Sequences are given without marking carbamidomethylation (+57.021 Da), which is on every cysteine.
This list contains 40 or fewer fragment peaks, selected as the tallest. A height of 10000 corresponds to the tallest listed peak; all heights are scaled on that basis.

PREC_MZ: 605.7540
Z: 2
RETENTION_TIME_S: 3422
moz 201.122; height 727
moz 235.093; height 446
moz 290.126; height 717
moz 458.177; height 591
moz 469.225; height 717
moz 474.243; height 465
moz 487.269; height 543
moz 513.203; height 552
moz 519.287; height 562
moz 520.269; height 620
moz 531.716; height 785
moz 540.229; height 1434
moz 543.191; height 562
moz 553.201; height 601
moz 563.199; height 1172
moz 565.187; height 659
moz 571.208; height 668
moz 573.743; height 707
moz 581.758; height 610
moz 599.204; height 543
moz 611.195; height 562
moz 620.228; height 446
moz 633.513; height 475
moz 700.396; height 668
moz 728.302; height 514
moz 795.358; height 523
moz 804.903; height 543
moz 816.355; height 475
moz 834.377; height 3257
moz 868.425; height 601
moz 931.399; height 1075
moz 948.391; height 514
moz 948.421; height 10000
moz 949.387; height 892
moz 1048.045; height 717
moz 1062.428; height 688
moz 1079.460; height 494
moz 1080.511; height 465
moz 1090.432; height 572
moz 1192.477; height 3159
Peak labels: 235.093 [a2]; 531.716 [y8-NH3++]; 540.229 [y8++]; 563.199 [b5]; 834.377 [y6]; 931.399 [y7-NH3]; 948.421 [y7]; 1062.428 [y8-NH3]; 1079.460 [y8]
Proposed peptide: MMNGEEWWK
Est. probability: 0.99
Modified residues: none
Theoretical neutral mass: 1209.4947 Da
Precursor error: -1.0 ppm
Share of listed intensity explained: 48%
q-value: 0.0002
Order taken from the database: G4-E5, E6-K9

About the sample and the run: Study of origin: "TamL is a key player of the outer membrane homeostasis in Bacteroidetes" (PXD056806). Sampled organism(s): Flavobacterium johnsoniae. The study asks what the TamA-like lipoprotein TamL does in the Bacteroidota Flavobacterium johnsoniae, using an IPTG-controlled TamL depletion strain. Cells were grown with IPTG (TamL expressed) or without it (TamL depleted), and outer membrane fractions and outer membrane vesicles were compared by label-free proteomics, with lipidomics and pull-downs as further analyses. The sample: medium: CYE medium. Peptides were generated by digestion with trypsin. Acquisition instrument: timsTOF Pro.